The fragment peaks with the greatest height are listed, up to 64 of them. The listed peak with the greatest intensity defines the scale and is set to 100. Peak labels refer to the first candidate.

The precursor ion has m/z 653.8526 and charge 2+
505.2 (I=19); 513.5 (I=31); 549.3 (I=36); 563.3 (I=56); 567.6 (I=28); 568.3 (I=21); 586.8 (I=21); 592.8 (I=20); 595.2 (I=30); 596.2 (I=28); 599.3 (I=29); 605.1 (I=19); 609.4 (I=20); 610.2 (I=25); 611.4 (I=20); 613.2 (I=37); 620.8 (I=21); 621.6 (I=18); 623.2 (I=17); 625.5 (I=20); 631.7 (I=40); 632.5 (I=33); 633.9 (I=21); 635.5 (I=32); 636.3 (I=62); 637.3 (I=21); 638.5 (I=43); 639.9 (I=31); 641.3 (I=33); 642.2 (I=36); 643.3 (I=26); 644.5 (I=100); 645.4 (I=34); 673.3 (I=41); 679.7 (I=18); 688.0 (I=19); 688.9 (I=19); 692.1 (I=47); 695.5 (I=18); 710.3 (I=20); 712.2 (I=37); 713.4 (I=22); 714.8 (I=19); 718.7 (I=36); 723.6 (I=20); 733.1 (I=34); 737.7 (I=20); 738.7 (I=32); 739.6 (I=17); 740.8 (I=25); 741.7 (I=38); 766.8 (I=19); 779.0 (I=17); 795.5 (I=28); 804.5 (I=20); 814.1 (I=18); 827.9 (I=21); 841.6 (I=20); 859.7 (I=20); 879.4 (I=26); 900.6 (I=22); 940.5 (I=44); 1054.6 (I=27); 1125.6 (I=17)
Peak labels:
644.5 precursor-H2O++
940.5 b9+
712.2 b7+
595.2 y5+
599.3 b6+
1054.6 b10+
879.4 y8+
713.4 b7+ isotope
841.6 b8+
1125.6 b11+
Possible sequences:
* VKLSNGIEVNAY, 99%
Mods: none; Chemical formula: C58H95N15O19; Calculated mass: 1305.6929 Da; Precursor error: -1.7 ppm; Observed mass: 1305.691 Da; Peptide ends: one end was not made by the enzyme

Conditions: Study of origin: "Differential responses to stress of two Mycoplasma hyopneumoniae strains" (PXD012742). Species in the dataset: Mesomycoplasma hyopneumoniae J and Mesomycoplasma hyopneumoniae 7448. Recorded for this sample: strain: 7448; treatment: control (no stress). Protein cleavage by trypsin. Run on LTQ Orbitrap Elite, fragmented with CID. Expect fragment mass errors of up to 0.5 m/z.